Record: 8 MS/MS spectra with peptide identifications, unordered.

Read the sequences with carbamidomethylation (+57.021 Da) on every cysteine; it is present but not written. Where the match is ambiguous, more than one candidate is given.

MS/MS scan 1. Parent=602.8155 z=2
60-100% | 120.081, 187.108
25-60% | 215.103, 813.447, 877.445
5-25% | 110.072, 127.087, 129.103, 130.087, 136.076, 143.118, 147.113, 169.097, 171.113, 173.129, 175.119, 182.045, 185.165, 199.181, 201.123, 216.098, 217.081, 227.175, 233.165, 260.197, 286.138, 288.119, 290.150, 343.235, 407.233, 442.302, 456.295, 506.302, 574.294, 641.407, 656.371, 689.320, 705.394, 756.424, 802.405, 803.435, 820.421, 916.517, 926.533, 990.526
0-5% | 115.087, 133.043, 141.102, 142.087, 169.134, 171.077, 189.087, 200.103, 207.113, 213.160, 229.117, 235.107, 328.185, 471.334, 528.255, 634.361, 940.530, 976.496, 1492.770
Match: DVLGDAQVM[+15.9949]LK (confidence 99%)
Theoretical neutral mass: 1203.6169 Da
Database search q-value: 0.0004
Order not fixed by the main ion series: D1-V2
Marked peaks:
m/z 129.103: y1-18
m/z 130.087: y1-17
m/z 147.113: y1
m/z 187.108: a2
m/z 215.103: b2
m/z 260.197: y2
m/z 286.138: internal LGD
m/z 328.185: b3
m/z 343.235: y3-64
m/z 407.233: y3
m/z 442.302: y4-64
m/z 506.302: y4
m/z 634.361: y5
m/z 705.394: y6
m/z 756.424: y7-64
m/z 802.405: y7-18
m/z 813.447: y8-64
m/z 820.421: y7
m/z 877.445: y8
m/z 926.533: y9-64
m/z 990.526: y9

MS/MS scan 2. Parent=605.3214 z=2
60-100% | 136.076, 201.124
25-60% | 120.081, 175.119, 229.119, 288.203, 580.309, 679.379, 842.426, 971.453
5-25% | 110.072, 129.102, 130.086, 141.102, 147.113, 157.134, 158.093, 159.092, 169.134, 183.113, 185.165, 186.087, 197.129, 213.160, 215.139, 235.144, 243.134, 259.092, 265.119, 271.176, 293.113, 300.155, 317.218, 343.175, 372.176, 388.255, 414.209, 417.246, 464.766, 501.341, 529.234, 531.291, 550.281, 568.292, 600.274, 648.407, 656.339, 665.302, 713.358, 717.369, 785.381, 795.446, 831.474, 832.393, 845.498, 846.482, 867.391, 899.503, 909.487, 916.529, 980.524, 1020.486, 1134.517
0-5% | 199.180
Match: DIANM[+15.9949]FLAGIK selected as M+1 (confidence 99%)
Theoretical neutral mass: 1207.6271 Da
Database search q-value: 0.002
Order not fixed by the main ion series: D1-I2, G9-I10
Marked peaks:
m/z 120.081: immonium F
m/z 129.102: y1-18
m/z 130.086: y1-17
m/z 147.113: y1
m/z 201.124: a2
m/z 229.119: b2
m/z 300.155: b3
m/z 317.218: y3
m/z 388.255: y4
m/z 501.341: y5
m/z 648.407: y6
m/z 795.446: y7
m/z 909.487: y8
m/z 916.529: y9-64
m/z 980.524: y9

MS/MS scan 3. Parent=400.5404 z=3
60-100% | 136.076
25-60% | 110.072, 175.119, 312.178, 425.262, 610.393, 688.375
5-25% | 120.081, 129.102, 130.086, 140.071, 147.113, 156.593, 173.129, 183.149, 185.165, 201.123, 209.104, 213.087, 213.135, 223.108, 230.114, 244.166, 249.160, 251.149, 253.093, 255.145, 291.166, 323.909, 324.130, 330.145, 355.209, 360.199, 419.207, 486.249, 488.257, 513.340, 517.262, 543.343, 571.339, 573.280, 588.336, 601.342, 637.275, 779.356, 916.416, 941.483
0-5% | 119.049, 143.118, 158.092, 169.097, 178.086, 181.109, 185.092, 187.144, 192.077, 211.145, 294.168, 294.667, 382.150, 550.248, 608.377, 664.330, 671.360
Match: VIAHDFPEGSK (confidence 90%)
Theoretical neutral mass: 1198.5982 Da
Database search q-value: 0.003
Order not fixed by the main ion series: V1-A3, P7-E8, G9-S10
Marked peaks:
m/z 110.072: immonium H
m/z 120.081: immonium F
m/z 129.102: y1-18
m/z 130.086: y1-17
m/z 147.113: y1
m/z 185.165: a2
m/z 291.166: y3
m/z 517.262: y5
m/z 664.330: y6
m/z 779.356: y7
m/z 916.416: y8

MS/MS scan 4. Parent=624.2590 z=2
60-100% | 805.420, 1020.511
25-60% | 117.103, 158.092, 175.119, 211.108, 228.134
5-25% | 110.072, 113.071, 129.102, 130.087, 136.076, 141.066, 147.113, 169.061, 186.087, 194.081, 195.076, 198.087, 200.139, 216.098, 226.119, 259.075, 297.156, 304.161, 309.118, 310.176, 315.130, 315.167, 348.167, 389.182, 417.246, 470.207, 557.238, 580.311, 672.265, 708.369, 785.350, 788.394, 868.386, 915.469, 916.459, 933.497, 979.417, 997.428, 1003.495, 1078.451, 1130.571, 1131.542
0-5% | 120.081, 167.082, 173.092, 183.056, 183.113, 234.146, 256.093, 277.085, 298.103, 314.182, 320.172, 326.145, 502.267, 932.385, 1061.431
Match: NAEM[+15.9949]LDSCYK selected as M+1 (confidence 99%)
Theoretical neutral mass: 1245.5006 Da
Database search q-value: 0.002
Order not fixed by the main ion series: N1-A2
Marked peaks:
m/z 129.102: y1-18
m/z 130.087: y1-17
m/z 136.076: immonium Y
m/z 147.113: y1
m/z 158.092: a2
m/z 169.061: b2-17
m/z 186.087: b2
m/z 298.103: b3-17
m/z 310.176: y2
m/z 315.130: b3
m/z 470.207: y3
m/z 557.238: y4
m/z 672.265: y5
m/z 785.350: y6
m/z 868.386: y7-64
m/z 932.385: y7
m/z 997.428: y8-64
m/z 1061.431: y8

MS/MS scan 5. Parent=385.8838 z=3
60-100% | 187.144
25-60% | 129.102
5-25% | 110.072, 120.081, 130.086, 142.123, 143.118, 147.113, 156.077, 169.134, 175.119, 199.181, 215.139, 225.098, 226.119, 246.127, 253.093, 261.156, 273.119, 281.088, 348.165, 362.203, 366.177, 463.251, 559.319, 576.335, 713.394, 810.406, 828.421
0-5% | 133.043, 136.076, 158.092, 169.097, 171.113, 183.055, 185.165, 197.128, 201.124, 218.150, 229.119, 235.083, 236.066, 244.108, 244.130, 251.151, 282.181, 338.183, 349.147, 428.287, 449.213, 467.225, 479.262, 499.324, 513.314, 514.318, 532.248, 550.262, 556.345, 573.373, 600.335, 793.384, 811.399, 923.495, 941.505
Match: TLIN[+0.9840]HLTTNK (confidence 99%)
Theoretical neutral mass: 1154.6295 Da
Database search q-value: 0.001
Order not fixed by the main ion series: T1-L2
Marked peaks:
m/z 110.072: immonium H
m/z 129.102: y1-18
m/z 130.086: y1-17
m/z 147.113: y1
m/z 187.144: a2
m/z 197.128: b2-18
m/z 201.124: internal IN[+0.9840]-28
m/z 215.139: b2
m/z 225.098: internal N[+0.9840]H-28
m/z 229.119: internal IN[+0.9840]
m/z 244.130: y2-17
m/z 251.151: internal HL
m/z 253.093: internal N[+0.9840]H
m/z 261.156: y2
m/z 362.203: y3
m/z 366.177: internal IN[+0.9840]H
m/z 463.251: y4
m/z 467.225: internal N[+0.9840]HLT
m/z 479.262: internal LIN[+0.9840]H
m/z 576.335: y5
m/z 713.394: y6
m/z 810.406: y7-18
m/z 811.399: y7-17
m/z 828.421: y7
m/z 923.495: y8-18
m/z 941.505: y8

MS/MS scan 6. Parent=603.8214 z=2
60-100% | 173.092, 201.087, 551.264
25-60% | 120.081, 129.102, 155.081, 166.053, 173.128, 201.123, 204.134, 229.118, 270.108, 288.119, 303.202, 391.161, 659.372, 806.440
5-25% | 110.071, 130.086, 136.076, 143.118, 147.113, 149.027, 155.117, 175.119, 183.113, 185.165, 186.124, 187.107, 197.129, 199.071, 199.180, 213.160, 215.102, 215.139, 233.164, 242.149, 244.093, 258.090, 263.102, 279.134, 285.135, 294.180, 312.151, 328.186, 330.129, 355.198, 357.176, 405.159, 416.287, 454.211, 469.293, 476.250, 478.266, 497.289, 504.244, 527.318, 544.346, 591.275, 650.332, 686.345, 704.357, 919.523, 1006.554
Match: AESLFDQLVGK (confidence 99%)
Theoretical neutral mass: 1205.6292 Da
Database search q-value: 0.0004
Order not fixed by the main ion series: A1-E2
Marked peaks:
m/z 120.081: immonium F
m/z 129.102: y1-18
m/z 130.086: y1-17
m/z 147.113: y1
m/z 173.092: a2
m/z 173.128: internal SL-28
m/z 183.113: internal SL-18
m/z 185.165: internal LV-28
m/z 186.124: y2-18
m/z 187.107: y2-17
m/z 201.087: b2
m/z 201.123: internal SL
m/z 204.134: y2
m/z 213.160: internal LV
m/z 242.149: internal QL
m/z 244.093: internal DQ
m/z 263.102: internal FD
m/z 270.108: b3-18
m/z 288.119: b3
m/z 303.202: y3
m/z 357.176: internal DQL
m/z 391.161: internal FDQ
m/z 416.287: y4
m/z 504.244: internal LFDQ
m/z 527.318: y5-17
m/z 544.346: y5
m/z 659.372: y6
m/z 806.440: y7
m/z 919.523: y8
m/z 1006.554: y9

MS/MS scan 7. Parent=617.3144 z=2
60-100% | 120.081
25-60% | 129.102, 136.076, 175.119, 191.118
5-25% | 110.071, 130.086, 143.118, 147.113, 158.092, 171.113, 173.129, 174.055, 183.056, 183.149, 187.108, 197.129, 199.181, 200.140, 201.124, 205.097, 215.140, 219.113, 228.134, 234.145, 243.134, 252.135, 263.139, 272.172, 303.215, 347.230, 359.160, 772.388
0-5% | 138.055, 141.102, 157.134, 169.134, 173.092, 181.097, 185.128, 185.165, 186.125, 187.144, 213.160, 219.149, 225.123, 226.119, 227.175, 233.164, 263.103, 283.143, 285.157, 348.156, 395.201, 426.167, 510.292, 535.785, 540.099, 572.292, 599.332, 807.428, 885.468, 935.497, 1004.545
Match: FAELFDYLSK selected as M+1 (confidence 99%)
Theoretical neutral mass: 1231.6125 Da
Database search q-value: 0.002
Order not fixed by the main ion series: F1-A2, F5-D6
Marked peaks:
m/z 120.081: immonium F
m/z 129.102: y1-18
m/z 130.086: y1-17
m/z 136.076: immonium Y
m/z 147.113: y1
m/z 191.118: a2
m/z 219.113: b2
m/z 234.145: y2
m/z 347.230: y3
m/z 348.156: b3
m/z 426.167: internal FDY
m/z 510.292: y4
m/z 772.388: y6
m/z 885.468: y7

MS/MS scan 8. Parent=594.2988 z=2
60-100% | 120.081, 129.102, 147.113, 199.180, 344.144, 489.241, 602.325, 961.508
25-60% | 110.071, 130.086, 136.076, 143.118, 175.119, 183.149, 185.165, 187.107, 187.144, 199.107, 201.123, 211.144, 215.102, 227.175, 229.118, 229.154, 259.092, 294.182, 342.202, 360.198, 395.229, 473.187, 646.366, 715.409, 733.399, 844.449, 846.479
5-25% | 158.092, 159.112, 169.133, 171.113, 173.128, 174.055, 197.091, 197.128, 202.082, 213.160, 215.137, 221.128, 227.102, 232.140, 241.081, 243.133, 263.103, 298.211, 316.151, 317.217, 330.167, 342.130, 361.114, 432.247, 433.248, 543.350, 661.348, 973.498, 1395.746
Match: [+27.9949]-SVEELIEQGR (confidence 90%)
Theoretical neutral mass: 1186.5830 Da
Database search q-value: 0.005
Order not fixed by the main ion series: S1-V2
Marked peaks:
m/z 158.092: y1-17
m/z 175.119: y1
m/z 187.107: a2
m/z 197.091: b2-18
m/z 215.102: b2
m/z 232.140: y2
m/z 316.151: a3
m/z 344.144: b3
m/z 360.198: y3
m/z 473.187: b4
m/z 489.241: y4
m/z 602.325: y5
m/z 715.409: y6
m/z 844.449: y7
m/z 973.498: y8

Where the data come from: Species in the dataset: Spodoptera frugiperda and Trichoplusia ni. The sample was digested using trypsin. Charge deconvolution was applied to those fragments whose charge was readable.